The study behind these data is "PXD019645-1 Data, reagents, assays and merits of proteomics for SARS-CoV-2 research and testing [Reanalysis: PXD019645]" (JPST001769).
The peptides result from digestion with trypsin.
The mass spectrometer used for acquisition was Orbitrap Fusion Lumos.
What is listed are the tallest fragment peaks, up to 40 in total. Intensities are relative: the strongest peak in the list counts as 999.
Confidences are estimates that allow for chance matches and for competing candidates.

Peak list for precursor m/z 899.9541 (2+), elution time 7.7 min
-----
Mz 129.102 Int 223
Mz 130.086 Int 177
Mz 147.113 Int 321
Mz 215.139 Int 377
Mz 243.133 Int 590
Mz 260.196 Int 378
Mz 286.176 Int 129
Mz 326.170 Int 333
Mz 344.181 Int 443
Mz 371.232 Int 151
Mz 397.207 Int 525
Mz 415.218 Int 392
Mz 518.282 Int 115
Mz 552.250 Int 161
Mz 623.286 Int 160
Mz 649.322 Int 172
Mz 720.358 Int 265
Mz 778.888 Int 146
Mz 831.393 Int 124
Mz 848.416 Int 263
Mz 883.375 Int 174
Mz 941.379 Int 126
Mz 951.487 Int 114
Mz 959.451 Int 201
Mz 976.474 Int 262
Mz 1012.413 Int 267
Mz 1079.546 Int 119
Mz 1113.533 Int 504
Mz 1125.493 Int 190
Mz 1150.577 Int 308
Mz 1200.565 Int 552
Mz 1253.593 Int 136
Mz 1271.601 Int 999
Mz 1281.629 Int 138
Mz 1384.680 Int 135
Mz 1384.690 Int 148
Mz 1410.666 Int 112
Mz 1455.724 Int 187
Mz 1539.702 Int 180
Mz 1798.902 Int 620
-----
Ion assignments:
147.11: y1 +K
260.20: y2 +L
518.28: y4 +EE
649.32: y5 +M
720.36: y6 +A
848.42: y7 +Q
976.47: y8 +Q
1113.53: y9 +H
1200.57: y10 +S
1271.60: y11 +A
1384.69: y12 +I
1455.72: y13 +A
778.89: y14^2 +T
243.13: b2 +LE
344.18: b3 +T
415.22: b4 +A
951.49: b9
1079.55: b10 +Q
1150.58: b11 +A
1281.63: b12 +M
1410.67: b13 +E
1539.70: b14 +E
129.10: y1-H2O
130.09: y1-NH3
371.23: y3-H2O
831.39: y7-NH3
959.45: y8-NH3
1253.59: y11-H2O
326.17: b3-H2O
397.21: b4-H2O
215.14: a2
1798.90: p
286.18: internal-TAI
Putative peptide: LETAIASHQQAMEELK
Reliability: 99%
Mods: none
Elemental formula: C76H127N21O27S
Precursor error: +0.3 ppm
Matched intensity: 89%
Backbone bonds with an ion: 14 of 15
Observed mass: 1797.894 Da
Residues whose order the peaks leave open: L1-E2